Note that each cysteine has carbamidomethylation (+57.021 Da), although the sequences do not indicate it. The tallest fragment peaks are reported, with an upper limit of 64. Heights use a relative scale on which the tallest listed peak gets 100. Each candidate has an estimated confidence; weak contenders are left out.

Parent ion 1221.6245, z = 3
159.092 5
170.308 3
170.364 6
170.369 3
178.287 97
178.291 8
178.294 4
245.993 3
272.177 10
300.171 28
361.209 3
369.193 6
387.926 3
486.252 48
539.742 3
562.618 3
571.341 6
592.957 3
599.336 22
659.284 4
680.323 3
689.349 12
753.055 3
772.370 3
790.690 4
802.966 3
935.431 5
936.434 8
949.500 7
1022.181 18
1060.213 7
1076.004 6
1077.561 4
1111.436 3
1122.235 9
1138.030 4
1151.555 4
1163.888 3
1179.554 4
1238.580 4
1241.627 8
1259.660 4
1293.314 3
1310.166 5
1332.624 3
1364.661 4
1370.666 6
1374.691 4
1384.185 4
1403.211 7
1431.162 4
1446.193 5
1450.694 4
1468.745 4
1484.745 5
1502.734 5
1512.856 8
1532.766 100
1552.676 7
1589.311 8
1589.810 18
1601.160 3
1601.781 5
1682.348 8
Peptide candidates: {"LWWIPYGETADQGAYVHYPVDDLLSILALESK": 0.60}
Assignments: 159.092 immonium W | 272.177 a2 | 300.171 b2 | 486.252 b3 | 571.341 a4 | 599.336 b4 | 1076.004 b18 2+ | 1332.624 b11 | 1512.856 y14 | 1532.766 y28 2+ | 1589.311 y29 2+ | 1589.810 y29 2+ 13C | 1682.348 y30 2+
Apparently also in the isolation window: ECAVQALYSWQLSQNDIADVEYQFLAEQDVK, 3+, precursor 1220.92. Ions: 361.209 y3 | 659.284 b6 | 689.349 y6 | 772.370 b7 | 935.431 b8 | 949.500 y8 | 1077.561 y9 | 1468.745 y12

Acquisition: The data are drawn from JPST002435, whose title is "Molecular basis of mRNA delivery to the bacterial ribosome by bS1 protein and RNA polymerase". Species sampled: Escherichia coli. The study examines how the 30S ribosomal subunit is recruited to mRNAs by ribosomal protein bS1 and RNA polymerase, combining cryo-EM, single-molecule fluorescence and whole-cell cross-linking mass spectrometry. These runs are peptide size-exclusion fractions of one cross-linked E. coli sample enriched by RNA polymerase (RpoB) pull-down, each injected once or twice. Sample conditions: fraction: peptide SEC fraction 6. The sample was digested using trypsin. Tandem mass spectra were obtained on Orbitrap Fusion Lumos by means of HCD fragmentation.